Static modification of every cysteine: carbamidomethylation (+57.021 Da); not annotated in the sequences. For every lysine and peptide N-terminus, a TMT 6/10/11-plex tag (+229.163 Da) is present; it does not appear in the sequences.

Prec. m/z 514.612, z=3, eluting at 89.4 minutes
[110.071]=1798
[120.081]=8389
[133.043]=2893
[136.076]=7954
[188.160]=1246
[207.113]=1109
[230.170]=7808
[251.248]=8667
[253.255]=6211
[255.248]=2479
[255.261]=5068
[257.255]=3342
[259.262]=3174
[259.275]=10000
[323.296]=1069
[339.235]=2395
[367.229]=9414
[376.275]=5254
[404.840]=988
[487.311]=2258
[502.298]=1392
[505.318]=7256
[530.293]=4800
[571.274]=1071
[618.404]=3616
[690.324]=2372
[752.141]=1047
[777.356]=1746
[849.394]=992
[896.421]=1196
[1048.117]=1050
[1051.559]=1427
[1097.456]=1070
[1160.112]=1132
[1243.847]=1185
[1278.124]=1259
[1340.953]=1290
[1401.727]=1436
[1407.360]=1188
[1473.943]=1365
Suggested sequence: HYCSFLEK
Reliability: 99%
Calculated mass: 1540.8114 Da; Share of listed intensity explained: 54%; Backbone bonds with an ion: 7 of 7; Stretches of unproven order: none
Fragment assignments: 367.229 b1; 120.081 immonium F; 136.076 immonium Y; 230.170 intact tag; 505.318 y2; 376.275 y1; 530.293 b2; 618.404 y3; 133.043 immonium C(cam); 339.235 a1; 690.324 b3; 487.311 y2-H2O; 110.071 immonium H; 777.356 b4; 502.298 a2

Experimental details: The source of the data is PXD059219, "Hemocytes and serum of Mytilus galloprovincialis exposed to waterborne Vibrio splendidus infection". The sample was prepared from Mytilus galloprovincialis. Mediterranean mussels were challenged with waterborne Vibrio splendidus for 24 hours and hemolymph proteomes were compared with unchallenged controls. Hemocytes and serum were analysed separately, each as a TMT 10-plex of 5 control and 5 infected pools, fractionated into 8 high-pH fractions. Protease: trypsin. Mass spectrometer used: LTQ Orbitrap Elite.